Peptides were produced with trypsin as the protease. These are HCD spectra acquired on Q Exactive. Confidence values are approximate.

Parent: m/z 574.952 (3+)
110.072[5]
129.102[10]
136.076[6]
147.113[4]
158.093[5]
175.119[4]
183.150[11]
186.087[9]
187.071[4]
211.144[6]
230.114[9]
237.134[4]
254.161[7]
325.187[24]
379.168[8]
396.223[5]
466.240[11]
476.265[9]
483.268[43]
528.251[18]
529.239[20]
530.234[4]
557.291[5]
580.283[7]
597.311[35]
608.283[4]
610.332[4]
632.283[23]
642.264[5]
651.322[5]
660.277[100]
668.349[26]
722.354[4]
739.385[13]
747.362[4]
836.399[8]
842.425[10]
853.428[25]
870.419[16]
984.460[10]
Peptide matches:
1. RGEEGMPLNAANPRPN 0.99
Modified residues: none
Elemental formula: C70H115N25O24S
Share of listed intensity explained: 89%
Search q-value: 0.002
Peak identities: 660.28 b6+; 483.27 y4+; 597.31 y5+; 668.35 y6+; 853.43 y8+; 325.19 int PLN; 632.28 a6+; 529.24 b5+; 528.25 b10++; 870.42 b8+; 739.39 y7+; 183.15 int PL-CO; 466.24 y4-NH3+; 984.46 b9+; 842.43 a8+; 230.11 y2+; 186.09 int NA; 836.40 y8-NH3+; 379.17 b7++; 254.16 int PR; 580.28 y5-NH3+; 211.14 int PL; 651.32 y6-NH3+; 158.09 int NA-CO; 396.22 int PLNA; 642.26 b6-H2O+; 747.36 b14++; 722.35 y7-NH3+; 187.07 int GE